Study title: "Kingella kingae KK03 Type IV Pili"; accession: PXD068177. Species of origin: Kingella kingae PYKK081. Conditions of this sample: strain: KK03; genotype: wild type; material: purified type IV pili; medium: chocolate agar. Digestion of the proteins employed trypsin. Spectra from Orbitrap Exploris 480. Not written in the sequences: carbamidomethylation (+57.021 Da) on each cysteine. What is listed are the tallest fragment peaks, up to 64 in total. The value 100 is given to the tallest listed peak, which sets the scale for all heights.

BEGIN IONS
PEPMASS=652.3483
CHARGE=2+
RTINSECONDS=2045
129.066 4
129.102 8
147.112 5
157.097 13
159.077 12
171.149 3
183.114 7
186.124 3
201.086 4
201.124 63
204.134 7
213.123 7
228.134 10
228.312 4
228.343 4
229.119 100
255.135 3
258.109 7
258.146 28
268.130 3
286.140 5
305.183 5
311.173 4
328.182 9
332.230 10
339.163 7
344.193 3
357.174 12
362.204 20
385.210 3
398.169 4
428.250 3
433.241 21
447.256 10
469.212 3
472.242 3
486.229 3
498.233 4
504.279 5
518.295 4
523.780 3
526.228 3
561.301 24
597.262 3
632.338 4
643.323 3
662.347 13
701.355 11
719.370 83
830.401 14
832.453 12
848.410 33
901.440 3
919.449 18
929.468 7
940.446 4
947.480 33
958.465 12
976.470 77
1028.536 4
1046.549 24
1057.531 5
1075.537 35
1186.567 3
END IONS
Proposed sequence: TGVVDISNAN[+0.9840]GKK
Posterior probability: 95%
Other candidates: none in contention
Mods: deamidation on N10 | Calculated mass: 1302.6779 Da | Matched intensity: 30% | Bond coverage: 10 of 12 | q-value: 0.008 | Order not shown by the fragments: T1-G2, G11-K12
Fragment matches:
mz,ion
129.102,y1-H2O
147.112,y1
159.077,b2
258.146,b3
332.230,y3
447.256,y4
472.242,b5
518.295,y5
523.780,y10²⁺
632.338,y6
701.355,y7-H2O
719.370,y7
832.453,y8
929.468,y9-H2O
947.480,y9
1028.536,y10-H2O
1046.549,y10